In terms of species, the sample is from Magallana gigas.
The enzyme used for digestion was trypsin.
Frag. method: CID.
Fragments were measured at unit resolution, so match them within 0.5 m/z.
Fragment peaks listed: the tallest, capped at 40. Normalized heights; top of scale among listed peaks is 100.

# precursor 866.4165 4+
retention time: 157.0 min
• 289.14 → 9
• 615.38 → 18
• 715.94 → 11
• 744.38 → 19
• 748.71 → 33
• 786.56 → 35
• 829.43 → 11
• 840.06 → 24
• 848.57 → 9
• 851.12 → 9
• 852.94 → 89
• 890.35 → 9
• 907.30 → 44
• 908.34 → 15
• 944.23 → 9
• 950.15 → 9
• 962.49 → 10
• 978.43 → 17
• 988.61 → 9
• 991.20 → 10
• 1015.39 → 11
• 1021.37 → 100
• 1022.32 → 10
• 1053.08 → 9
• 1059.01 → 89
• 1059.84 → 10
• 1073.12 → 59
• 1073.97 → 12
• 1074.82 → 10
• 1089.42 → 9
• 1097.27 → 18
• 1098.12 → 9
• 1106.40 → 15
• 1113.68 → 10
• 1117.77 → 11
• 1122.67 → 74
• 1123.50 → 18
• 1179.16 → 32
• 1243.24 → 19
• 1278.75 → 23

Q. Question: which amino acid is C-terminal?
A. R (arginine).

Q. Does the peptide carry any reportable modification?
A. No reportable modification.

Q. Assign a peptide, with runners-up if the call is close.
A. DLYTFHATEEDAKTTYEEVLQAYENVLNR 0.99

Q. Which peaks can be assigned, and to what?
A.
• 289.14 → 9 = y2
• 615.38 → 18 = y5
• 715.94 → 11 = unknown
• 744.38 → 19 = y6
• 748.71 → 33 = b19+++
• 786.56 → 35 = b20+++
• 829.43 → 11 = unknown
• 840.06 → 24 = unknown
• 848.57 → 9 = b7
• 851.12 → 9 = unknown
• 852.94 → 89 = b22+++
• 890.35 → 9 = y7-NH3 or y23-H2O+++
• 907.30 → 44 = y7
• 908.34 → 15 = y7 isotope
• 944.23 → 9 = b16++ or b24-H2O+++
• 950.15 → 9 = b24+++
• 962.49 → 10 = y16-H2O++
• 978.43 → 17 = y8
• 988.61 → 9 = unknown
• 991.20 → 10 = unknown
• 1015.39 → 11 = unknown
• 1021.37 → 100 = b26+++
• 1022.32 → 10 = unknown
• 1053.08 → 9 = unknown
• 1059.01 → 89 = b27+++
• 1059.84 → 10 = unknown
• 1073.12 → 59 = b18++
• 1073.97 → 12 = unknown
• 1074.82 → 10 = unknown
• 1089.42 → 9 = y9-NH3
• 1097.27 → 18 = unknown
• 1098.12 → 9 = unknown
• 1106.40 → 15 = y9
• 1113.68 → 10 = b19-H2O++
• 1117.77 → 11 = unknown
• 1122.67 → 74 = b19++
• 1123.50 → 18 = unknown
• 1179.16 → 32 = b20++
• 1243.24 → 19 = b21++
• 1278.75 → 23 = b22++

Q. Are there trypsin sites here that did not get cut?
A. 1 skipped, after K13.

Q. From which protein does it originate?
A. Probable proline--tRNA ligase, mitochondrial (A0A8W8IJU0), residues 205 to 233.

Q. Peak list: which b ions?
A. b7, b18, b19, b20, b21, b22, b24, b26 and b27.

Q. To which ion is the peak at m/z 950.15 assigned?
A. The peak at m/z 950.15 is the ion b24+++, which here means the first 24 residues (DLYTFHATEEDAKTTYEEVLQAYE), charge 3+.